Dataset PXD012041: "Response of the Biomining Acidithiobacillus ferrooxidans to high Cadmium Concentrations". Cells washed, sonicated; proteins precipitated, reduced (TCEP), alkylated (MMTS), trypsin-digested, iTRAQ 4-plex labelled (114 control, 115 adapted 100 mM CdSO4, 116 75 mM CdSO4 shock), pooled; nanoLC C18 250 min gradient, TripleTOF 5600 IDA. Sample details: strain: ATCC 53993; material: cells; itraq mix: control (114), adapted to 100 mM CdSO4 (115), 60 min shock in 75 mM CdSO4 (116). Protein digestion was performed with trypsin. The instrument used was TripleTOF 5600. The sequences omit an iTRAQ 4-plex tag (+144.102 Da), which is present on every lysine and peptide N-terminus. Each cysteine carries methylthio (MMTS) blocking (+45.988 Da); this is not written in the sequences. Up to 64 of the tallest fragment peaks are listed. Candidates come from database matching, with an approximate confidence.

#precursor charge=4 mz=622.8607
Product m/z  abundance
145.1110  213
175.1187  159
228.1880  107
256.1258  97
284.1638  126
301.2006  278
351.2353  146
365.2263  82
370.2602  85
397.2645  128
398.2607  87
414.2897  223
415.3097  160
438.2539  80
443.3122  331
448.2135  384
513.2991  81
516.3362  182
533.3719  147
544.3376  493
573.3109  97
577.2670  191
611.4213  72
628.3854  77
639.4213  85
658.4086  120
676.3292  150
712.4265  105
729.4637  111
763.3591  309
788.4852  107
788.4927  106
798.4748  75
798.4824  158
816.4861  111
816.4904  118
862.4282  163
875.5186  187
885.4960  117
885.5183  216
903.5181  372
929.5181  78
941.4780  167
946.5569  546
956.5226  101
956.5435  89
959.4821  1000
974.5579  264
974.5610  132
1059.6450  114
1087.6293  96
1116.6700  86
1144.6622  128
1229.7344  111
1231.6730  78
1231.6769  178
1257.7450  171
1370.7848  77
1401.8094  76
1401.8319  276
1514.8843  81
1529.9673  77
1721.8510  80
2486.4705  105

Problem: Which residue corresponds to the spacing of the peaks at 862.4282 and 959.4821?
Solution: The residue mass of proline (P) is 97.0528, which matches the gap of 97.0539.

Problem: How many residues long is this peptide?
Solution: Residue count: 21.

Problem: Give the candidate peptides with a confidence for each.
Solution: IRFPASSAIGIKPVSVEGSER - 99%

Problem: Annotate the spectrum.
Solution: tag ion (145.1110); y1 (175.1187); b5²⁺ (365.2263); internal KP (370.2602); b2-NH3 (397.2645); b2 (414.2897); internal GIK (443.3122); y4 (448.2135); a3 (533.3719); b3-NH3 (544.3376); y5 (577.2670); b4 (658.4086); y6 (676.3292); b5-NH3 (712.4265); b5 (729.4637); y7 (763.3591); a6 (788.4927); b6-H2O (798.4748); b6 (816.4861); y8 (862.4282); a7 (875.5186); b7-H2O (885.4960); b7 (903.5181); y9-H2O (941.4780); a8 (946.5569); b8-H2O (956.5435); y9 (959.4821); b8 (974.5579); a9 (1059.6450); b9 (1087.6293); a10 (1116.6700); b10 (1144.6622); y10 (1231.6769); b11 (1257.7450); y12 (1401.8094); y13 (1514.8843); b12 (1529.9673)

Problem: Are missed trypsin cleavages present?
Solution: 1 in total, after R2.

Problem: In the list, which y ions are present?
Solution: y1, y4, y5, y6, y7, y8, y9, y10, y12 and y13.